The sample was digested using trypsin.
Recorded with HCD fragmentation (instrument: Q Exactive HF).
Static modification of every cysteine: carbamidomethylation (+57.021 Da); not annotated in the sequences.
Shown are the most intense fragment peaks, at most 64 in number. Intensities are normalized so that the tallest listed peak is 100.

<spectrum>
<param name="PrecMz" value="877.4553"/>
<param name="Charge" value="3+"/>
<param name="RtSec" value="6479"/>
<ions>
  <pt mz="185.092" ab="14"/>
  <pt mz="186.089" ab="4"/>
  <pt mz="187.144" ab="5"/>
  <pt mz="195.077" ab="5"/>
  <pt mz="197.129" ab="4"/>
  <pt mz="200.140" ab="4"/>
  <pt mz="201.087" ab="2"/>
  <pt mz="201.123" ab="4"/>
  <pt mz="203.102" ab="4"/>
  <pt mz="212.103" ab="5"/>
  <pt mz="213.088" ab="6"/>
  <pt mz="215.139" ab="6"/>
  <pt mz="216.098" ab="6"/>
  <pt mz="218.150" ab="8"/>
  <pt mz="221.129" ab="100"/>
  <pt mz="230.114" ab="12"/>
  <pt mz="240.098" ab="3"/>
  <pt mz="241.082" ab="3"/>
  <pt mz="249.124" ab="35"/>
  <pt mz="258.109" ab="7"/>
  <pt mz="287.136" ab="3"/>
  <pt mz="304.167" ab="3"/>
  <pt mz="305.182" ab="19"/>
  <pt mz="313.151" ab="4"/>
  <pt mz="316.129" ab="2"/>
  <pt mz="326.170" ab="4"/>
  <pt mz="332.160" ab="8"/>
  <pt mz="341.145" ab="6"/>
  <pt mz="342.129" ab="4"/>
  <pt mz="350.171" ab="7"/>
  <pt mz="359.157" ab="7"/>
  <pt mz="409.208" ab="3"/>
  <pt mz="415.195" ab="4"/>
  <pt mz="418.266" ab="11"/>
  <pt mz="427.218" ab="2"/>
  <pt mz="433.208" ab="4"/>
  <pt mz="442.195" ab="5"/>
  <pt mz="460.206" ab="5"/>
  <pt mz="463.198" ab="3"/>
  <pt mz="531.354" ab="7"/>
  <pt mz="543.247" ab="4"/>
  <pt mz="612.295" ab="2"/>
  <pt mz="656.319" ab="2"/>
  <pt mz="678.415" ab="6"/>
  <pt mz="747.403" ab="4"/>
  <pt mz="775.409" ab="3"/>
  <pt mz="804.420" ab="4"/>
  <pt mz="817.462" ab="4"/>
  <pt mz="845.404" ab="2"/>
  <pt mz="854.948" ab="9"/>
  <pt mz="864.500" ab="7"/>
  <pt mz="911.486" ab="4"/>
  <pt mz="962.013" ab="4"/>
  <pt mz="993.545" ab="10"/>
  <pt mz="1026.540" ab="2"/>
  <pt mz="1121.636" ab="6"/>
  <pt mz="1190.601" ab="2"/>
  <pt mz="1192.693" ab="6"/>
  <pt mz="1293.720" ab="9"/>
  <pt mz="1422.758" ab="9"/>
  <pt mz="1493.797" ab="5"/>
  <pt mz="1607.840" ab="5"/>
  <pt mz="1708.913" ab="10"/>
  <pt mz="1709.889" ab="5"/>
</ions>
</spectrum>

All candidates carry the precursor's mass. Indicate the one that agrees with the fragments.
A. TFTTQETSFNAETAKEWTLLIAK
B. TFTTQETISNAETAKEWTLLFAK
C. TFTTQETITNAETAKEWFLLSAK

C.

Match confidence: 0.99
Ion assignments: 218.150 y2 | 305.182 y3 | 418.266 y4 | 531.354 y5 | 678.415 y6 | 864.500 y7 | 993.545 y8 | 1121.636 y9 | 1293.720 y11 | 1422.758 y12 | 1493.797 y13 | 747.403 y13(2+) | 1607.840 y14 | 804.420 y14(2+) | 1708.913 y15 | 854.948 y15(2+) | 911.486 y16(2+) | 962.013 y17(2+) | 1026.540 y18(2+) | 249.124 b2 | 350.171 b3 | 200.140 y2-H2O | 201.123 y2-NH3 | 332.160 b3-H2O | 433.208 b4-H2O | 221.129 a2 | 185.092 internal TT-H2O | 186.089 internal NA | 187.144 internal TI-CO | 197.129 internal TI-H2O | 201.087 internal AE | 203.102 internal TT | 212.103 internal TQ-H2O | 215.139 internal TI | 216.098 internal TN | 230.114 internal TQ | 240.098 internal QE-H2O | 258.109 internal QE | 287.136 internal TNA | 316.129 internal EW | 341.145 internal TQE-H2O | 359.157 internal TQE | 460.206 internal TTQE | 463.198 internal EWF